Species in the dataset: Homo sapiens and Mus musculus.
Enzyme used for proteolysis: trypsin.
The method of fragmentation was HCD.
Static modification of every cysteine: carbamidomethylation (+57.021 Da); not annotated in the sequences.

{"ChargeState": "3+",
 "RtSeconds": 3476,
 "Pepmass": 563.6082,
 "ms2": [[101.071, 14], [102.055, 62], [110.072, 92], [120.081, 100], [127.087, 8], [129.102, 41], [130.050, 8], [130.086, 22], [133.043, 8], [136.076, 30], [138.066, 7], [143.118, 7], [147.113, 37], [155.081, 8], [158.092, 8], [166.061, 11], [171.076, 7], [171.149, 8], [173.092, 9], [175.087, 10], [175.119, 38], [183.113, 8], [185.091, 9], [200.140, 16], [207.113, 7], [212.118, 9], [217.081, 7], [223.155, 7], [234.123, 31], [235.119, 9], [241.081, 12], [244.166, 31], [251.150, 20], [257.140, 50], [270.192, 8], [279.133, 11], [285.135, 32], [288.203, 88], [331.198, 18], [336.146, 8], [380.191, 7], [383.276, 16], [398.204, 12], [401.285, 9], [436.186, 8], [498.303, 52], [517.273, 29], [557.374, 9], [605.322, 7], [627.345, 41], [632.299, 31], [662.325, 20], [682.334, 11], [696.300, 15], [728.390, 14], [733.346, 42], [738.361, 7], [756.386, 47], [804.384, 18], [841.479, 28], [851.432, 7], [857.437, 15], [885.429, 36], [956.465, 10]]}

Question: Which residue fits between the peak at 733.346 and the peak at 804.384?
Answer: The residue mass of alanine (A) is 71.037, which matches the gap of 71.038.

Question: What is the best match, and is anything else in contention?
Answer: RLLDEEEATDNDLR [0.99]

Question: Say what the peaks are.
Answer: 175.119 = y1, 288.203 = y2, 517.273 = y4, 632.299 = y5, 733.346 = y6, 804.384 = y7, 436.186 = y11³⁺, 270.192 = b2, 383.276 = b3, 498.303 = b4, 627.345 = b5, 756.386 = b6, 885.429 = b7, 956.465 = b8, 158.092 = y1-NH3, 127.087 = b2-NH3²⁺, 728.390 = a6, 857.437 = a7, 102.055 = imm E